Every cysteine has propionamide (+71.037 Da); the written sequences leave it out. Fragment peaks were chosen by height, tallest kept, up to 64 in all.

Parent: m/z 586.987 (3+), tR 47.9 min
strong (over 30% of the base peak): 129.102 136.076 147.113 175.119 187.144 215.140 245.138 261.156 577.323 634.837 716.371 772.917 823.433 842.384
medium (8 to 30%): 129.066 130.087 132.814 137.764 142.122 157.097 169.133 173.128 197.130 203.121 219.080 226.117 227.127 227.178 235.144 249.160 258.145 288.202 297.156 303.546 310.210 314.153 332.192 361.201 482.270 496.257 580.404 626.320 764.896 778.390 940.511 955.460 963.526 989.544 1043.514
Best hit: LTIYDARPNVNAVANK
Chance of being right: 99%
Modified residues: none | Formula: C77H127N23O24 | Theoretical neutral mass: 1757.9424 Da | Matched intensity: 59% | Bonds covered: 8 of 15 | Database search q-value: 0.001 | Source protein: Myotubularin (MTM1, A6QLT4) | Position in protein: 274-289 | Precursor neutral mass: 1757.939 Da | Order taken from the database: A6-V13
Labelled peaks: 716.371 is y13 2+, 187.144 is a2, 129.102 is y1-H2O, 577.323 is y11 2+, 772.917 is y14 2+, 136.076 is Imm-Y, 215.140 is b2, 823.433 is y15 2+, 147.113 is y1, 634.837 is y12 2+, 261.156 is y2, 332.192 is y3, 310.210 is b3-H2O, 197.130 is b2-H2O, 130.087 is y1-NH3, 626.320 is y12-NH3 2+

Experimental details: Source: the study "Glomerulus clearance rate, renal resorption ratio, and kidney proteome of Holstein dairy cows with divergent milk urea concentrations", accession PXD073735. The analysed material came from Bos taurus. Sample conditions: strain: German Holstein; material: kidney cortex and medulla; medium: total mixed ration, 15% crude protein. The peptides come from proteins digested with trypsin. Instrument used: Q Exactive HF.